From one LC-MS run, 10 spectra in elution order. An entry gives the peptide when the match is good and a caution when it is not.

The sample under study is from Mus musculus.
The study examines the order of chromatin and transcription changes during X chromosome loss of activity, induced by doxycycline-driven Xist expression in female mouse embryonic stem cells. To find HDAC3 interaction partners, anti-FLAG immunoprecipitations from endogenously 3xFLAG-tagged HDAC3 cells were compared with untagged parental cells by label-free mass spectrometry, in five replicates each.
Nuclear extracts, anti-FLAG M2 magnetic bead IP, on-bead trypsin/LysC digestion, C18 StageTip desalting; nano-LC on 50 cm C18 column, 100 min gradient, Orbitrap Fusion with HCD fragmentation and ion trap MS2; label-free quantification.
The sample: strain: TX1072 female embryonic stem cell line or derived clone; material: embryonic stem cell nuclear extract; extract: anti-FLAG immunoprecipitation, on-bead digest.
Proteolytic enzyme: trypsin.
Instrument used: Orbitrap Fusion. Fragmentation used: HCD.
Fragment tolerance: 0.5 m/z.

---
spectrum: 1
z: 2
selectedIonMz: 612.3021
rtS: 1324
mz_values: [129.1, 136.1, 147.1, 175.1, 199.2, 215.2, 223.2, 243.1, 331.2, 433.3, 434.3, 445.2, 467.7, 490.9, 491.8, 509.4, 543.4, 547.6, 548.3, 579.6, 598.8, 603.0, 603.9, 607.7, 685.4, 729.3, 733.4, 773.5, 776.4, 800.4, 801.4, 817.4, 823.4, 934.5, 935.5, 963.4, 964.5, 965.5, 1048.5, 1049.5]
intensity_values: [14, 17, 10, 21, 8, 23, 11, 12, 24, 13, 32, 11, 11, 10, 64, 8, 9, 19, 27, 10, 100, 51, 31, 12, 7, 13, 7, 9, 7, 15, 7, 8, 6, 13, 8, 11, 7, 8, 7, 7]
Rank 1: unidentified
Measured neutral mass: 1222.590 Da

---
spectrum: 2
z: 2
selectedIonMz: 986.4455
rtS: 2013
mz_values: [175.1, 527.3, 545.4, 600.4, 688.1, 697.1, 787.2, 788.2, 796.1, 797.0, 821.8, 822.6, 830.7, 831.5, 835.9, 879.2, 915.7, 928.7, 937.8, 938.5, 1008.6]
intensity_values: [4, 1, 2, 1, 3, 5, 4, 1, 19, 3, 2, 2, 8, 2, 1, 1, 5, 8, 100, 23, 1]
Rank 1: not identified
Measured neutral mass: 1970.876 Da

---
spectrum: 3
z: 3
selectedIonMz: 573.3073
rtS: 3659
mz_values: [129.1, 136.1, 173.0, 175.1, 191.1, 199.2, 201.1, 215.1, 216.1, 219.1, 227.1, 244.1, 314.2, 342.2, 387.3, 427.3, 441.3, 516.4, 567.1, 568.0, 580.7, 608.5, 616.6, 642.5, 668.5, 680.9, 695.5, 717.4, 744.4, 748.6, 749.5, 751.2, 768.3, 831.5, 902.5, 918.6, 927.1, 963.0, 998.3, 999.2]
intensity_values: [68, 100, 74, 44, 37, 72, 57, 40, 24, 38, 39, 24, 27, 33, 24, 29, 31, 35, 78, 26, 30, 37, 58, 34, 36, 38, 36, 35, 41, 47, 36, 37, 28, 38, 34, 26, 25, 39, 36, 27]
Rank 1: QDLEAEVSKLTGEVAK via the M+1 peak - 85%
Share of listed intensity explained: 24% | Measured neutral mass: 1716.900 Da (M+1 peak) | Residues the ladder does not order: Q1-D2, V7-K9, L10-K16
Fragment annotation: 567.1 precursor-H2O+++; 129.1 y1-H2O; 616.6 y12++; 680.9 y13++; 516.4 y10++; 717.4 y7; 580.7 y11++; 768.3 b7-NH3; 244.1 b2

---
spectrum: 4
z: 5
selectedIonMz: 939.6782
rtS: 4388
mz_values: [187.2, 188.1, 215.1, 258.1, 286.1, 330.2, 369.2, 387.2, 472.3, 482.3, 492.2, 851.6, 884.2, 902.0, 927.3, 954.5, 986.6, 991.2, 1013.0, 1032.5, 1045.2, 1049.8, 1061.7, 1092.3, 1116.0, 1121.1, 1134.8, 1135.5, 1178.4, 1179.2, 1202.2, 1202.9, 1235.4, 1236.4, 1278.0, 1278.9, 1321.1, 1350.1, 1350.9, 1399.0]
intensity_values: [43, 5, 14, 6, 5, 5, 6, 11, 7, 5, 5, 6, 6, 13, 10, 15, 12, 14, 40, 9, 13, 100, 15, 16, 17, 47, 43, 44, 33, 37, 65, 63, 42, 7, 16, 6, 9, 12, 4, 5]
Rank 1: unidentified
Measured neutral mass: 4693.355 Da

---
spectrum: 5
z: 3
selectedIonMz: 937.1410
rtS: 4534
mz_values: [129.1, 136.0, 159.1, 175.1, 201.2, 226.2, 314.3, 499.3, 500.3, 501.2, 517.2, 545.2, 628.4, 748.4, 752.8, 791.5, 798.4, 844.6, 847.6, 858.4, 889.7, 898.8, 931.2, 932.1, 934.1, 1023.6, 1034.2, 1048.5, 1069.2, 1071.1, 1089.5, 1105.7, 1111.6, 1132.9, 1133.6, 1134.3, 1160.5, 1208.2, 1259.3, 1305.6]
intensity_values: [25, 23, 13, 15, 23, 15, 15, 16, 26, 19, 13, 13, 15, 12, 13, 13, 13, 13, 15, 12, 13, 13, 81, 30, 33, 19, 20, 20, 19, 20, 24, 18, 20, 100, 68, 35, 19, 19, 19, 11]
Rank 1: unassigned
Measured neutral mass: 2808.401 Da

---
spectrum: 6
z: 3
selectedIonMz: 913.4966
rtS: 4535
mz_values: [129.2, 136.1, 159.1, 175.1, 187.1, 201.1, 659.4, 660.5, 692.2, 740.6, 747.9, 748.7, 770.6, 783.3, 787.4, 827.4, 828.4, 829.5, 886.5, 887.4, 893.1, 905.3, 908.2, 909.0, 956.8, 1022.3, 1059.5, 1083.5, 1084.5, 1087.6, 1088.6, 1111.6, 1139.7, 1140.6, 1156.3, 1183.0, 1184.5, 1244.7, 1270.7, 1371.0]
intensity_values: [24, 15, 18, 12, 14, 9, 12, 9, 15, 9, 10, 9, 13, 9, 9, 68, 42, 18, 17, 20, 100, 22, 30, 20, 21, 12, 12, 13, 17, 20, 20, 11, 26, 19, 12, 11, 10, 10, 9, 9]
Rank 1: TINQIRQDAVKDLGVFIPAPMAQGR - 85%
Mass error: -0.7 ppm | Share of listed intensity explained: 34% | Measured neutral mass: 2737.468 Da | Residues the ladder does not order: T1-V10, K11-D12, L13-V15, F16-I17, P18-A19, P20-G24
Fragment annotation: 827.4 y8; 828.4 y8 isotope; 1139.7 b10; 956.8 b17++; 1087.6 y10; 1140.6 b10 isotope; 692.2 b12++; 187.1 a2; 175.1 y1; 659.4 y6; 1111.6 a10

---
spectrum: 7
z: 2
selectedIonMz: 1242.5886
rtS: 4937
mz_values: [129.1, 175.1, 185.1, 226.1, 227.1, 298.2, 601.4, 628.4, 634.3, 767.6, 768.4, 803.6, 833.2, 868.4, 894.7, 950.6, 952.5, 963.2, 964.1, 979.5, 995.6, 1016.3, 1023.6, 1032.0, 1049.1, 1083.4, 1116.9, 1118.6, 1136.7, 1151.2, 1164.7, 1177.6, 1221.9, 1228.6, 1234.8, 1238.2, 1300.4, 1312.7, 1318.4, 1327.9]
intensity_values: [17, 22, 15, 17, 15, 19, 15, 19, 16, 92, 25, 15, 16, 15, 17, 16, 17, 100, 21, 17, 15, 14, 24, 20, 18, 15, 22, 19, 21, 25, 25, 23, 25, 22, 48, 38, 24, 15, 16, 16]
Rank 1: none found
Measured neutral mass: 2483.163 Da

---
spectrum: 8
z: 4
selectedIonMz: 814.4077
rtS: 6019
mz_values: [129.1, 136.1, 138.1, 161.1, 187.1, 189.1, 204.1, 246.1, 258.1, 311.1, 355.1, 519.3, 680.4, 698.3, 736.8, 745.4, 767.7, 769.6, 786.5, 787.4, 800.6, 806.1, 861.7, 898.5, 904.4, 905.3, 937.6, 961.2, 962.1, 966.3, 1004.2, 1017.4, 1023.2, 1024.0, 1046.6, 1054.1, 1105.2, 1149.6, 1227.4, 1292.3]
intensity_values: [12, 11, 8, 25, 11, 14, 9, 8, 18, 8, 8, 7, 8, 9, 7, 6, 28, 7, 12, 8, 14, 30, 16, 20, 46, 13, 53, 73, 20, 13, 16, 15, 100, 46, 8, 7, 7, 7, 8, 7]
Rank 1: GMGEAVQEFVDKEEKDAIEELVKYQLEK - 90%
Mass error: -1.5 ppm | Share of listed intensity explained: 63% | Measured neutral mass: 3253.602 Da | Residues the ladder does not order: G1-M2, K12-E19, E20-K23, Y24-K28
Fragment annotation: 1023.2 y26+++; 961.2 y24+++; 937.6 y23+++; 904.4 y22+++; 161.1 a2; 898.5 y22-H2O+++ or y22-NH3+++; 258.1 y2-H2O; 861.7 y21+++; 1004.2 y25+++; 189.1 b2; 129.1 y1-H2O; 136.1 immonium Y; 698.3 y17+++; 1227.4 y20++; 1046.6 y17++; 246.1 b3; 680.4 y5; 769.6 y19+++; 736.8 y18+++; 1149.6 y9

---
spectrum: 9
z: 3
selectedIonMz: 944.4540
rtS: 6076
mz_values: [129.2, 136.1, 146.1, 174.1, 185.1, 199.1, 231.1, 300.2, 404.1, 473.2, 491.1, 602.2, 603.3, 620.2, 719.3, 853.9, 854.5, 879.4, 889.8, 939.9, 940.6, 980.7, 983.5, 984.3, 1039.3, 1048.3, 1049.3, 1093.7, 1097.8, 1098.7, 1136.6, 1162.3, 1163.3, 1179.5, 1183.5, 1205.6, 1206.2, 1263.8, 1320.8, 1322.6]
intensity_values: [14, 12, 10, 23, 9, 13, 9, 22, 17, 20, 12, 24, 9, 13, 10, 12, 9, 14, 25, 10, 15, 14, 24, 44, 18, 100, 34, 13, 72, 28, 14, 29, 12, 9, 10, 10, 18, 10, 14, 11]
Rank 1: no reliable match
Measured neutral mass: 2830.340 Da

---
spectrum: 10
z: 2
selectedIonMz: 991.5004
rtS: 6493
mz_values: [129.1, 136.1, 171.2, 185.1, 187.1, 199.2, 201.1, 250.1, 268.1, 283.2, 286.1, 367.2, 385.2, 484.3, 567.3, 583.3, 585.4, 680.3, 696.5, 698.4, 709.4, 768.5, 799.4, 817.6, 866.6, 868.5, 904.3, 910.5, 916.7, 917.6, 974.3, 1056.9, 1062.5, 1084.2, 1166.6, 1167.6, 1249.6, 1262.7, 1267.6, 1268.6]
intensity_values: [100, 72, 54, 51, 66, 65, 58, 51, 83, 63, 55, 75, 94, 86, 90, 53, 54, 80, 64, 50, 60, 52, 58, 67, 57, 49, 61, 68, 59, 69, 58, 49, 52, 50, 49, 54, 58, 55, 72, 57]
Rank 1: SSLVNESEGAAAGAGVPGPGVR - 35%
Measured neutral mass: 1980.986 Da
Fragment annotation: 484.3 b5-NH3; 974.3 b10; 866.6 y10